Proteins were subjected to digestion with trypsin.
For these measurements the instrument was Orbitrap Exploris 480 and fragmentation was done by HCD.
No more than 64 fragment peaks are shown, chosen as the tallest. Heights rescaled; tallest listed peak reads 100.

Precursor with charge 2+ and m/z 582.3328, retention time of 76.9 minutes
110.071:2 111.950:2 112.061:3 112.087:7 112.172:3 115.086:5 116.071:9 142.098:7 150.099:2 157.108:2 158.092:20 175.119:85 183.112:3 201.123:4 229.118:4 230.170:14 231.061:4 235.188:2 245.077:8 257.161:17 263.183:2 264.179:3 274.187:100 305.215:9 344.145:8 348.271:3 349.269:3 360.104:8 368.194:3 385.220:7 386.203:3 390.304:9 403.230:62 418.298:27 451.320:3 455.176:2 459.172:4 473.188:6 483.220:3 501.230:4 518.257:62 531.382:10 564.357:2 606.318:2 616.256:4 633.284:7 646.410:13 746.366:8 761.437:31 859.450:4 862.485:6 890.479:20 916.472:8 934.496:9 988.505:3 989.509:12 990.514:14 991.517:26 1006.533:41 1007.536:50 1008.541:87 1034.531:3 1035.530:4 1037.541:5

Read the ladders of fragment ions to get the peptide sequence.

Precursor at m/z 582.3328 and 2+, hence neutral mass 1162.651 Da.

y series read C-terminus first; origin at water plus a proton (19.018):
y1 175.119: +156.101 = R
y2 274.187: +99.068 = V
y3 403.230: +129.043 = E
y4 518.257: +115.027 = D
y5 633.284: +115.027 = D
y6 746.366: +113.082 = L/I
Step from the final y ion to the whole peptide (MH+): 417.29 = L/I with the terminal +304.21

Beginning at a proton (1.007), read the b ions from the N-terminus:
b1 418.298: +417.291 = L/I with the terminal +304.21
b2 531.382: +113.084 = L/I
b3 646.410: +115.028 = D
b4 761.437: +115.027 = D
b5 890.479: +129.042 = E
The last b ion falls 255.17 short of MH+ minus water, which corresponds to a gap (could be R + V, in either order)

With a calculated mass of 1162.652 Da, [+304.2071]-LIDDEVR is the matched peptide. The ladders do not distinguish L from I.

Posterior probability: 0.99
Peak assignments:
274.187: y(2)
175.119: y(1)
518.257: y(4)
403.230: y(3)
761.437: b(4)
418.298: b(1)
890.479: b(5)
158.092: y(1)-NH3
257.161: y(2)-NH3
646.410: b(3)
531.382: b(2)
390.304: a(1)
305.215: tag ion
360.104: internal DDE
245.077: internal DE
746.366: y(6)
344.145: internal IDD
385.220: y(3)-H2O
112.087: immonium R-NH3
633.284: y(5)
473.188: internal IDDE
862.485: a(5)
231.061: internal DD
459.172: internal DDEV
501.230: y(4)-NH3
616.256: y(5)-NH3
201.123: internal ID-CO
229.118: internal ID
386.203: y(3)-NH3
157.108: y(1)-H2O